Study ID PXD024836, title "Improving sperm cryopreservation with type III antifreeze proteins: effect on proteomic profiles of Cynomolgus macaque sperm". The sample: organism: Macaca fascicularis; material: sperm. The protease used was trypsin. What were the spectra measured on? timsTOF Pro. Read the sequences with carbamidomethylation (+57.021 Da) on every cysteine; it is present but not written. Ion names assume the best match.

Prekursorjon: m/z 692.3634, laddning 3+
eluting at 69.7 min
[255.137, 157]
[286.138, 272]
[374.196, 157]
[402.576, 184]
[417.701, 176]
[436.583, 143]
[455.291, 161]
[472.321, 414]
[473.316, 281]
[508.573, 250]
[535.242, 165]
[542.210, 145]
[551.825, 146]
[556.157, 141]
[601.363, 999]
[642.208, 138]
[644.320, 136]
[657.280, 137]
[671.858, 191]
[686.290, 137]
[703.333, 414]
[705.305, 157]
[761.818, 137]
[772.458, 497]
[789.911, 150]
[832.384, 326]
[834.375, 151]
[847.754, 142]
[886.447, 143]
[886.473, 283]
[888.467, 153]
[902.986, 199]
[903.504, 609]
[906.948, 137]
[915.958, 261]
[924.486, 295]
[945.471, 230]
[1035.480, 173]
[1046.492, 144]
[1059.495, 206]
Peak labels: y4 = 472.321, y5 = 601.363, y6 = 772.458, y7 = 903.504, y16++ = 924.486, b10 = 1059.495, y4-NH3 = 455.291, y7-NH3 = 886.473, y11-H2O++ = 671.858, y16-NH3++ = 915.958, b16-NH3++ = 906.948
Proposed peptide: VQPIYGGTNEIMK(+43.01)ELIAR
Certainty: 40%